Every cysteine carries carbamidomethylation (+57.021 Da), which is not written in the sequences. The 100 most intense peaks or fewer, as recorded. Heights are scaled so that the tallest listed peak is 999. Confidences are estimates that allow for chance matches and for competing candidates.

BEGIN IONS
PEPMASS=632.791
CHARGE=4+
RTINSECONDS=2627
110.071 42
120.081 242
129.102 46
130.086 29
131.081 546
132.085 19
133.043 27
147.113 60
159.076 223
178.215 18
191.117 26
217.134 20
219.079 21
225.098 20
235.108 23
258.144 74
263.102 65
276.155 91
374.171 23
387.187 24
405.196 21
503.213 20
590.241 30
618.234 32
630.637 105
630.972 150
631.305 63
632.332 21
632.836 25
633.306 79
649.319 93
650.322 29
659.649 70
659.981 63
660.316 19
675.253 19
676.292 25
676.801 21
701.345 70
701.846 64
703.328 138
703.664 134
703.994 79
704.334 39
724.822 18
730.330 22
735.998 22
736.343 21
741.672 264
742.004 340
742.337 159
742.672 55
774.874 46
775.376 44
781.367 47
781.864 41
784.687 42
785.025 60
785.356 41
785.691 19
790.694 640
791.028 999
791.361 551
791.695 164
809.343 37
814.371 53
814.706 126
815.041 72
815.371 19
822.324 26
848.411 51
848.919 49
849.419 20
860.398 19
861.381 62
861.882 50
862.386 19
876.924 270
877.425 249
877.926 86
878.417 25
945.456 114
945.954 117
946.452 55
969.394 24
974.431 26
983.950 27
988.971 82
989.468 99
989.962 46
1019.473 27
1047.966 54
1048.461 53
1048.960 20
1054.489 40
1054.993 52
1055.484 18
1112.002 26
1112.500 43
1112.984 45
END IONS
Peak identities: 147.113: y1 +K, 276.155: y2 +E, 405.196: y3 +E, 649.319: y5 +PF, 809.343: y6 +C, 701.345: y11^2, 774.874: y12^2 +F, 848.411: y13^2 +F, 876.924: y14^2 +G, 945.456: y15^2 +H, 630.637: y15^3, 1054.489: y17^2 +MS, 703.328: y17^3, 1112.002: y18^2 +D, 741.672: y18^3, 790.694: y19^3 +F, 814.371: y20^3 +A, 159.076: b2 +SA, 860.398: b15^2, 129.102: y1-18, 130.086: y1-17, 258.144: y2-18, 387.187: y3-18, 131.081: a2, 219.079: internal-MS, 225.098: internal-SH, 235.108: internal-FD-28, 263.102: internal-FD, 374.171: internal-PFE, 503.213: internal-PFEE, 110.071: imm H, 120.081: imm F, 133.043: imm C(cam), 132.085: a2 iso1, 630.972: y15^3 iso1, 631.305: y15^3 iso2, 650.322: y5 iso1, 701.846: y11^2 iso1, 703.664: y17^3 iso1, 703.994: y17^3 iso2, 704.334: y17^3 iso3, 742.004: y18^3 iso1, 742.337: y18^3 iso2, 742.672: y18^3 iso3, 775.376: y12^2 iso1, 791.028: y19^3 iso1, 791.361: y19^3 iso2, 791.695: y19^3 iso3, 814.706: y20^3 iso1, 815.041: y20^3 iso2, 815.371: y20^3 iso3, 848.919: y13^2 iso1, 849.419: y13^2 iso2, 877.425: y14^2 iso1, 877.926: y14^2 iso2, 878.417: y14^2 iso3, 945.954: y15^2 iso1, 946.452: y15^2 iso2, 1054.993: y17^2 iso1, 1055.484: y17^2 iso2, 1112.500: y18^2 iso1, 1112.984: y18^2 iso2
First choice: SAFDMSHGFFPREPICPFEEK
Confidence: high, 99%
Modifications: only the fixed ones
Molecular formula: C115H162N28O33S2
Theoretical neutral mass: 2527.1301 Da
Explained intensity: 84%
Cleavages seen: 14 of 20
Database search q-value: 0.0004
Measured neutral mass: 2527.135 Da

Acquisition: Synthetic tryptic peptide pools, 1 h LC gradient, Orbitrap Fusion Lumos, DDA with HCD, ion trap CID, ETD fragmentation methods. The sample: run type: standard; material: synthetic tryptic peptide pool. Fragmentation technique: HCD. The peptides are synthetic standards.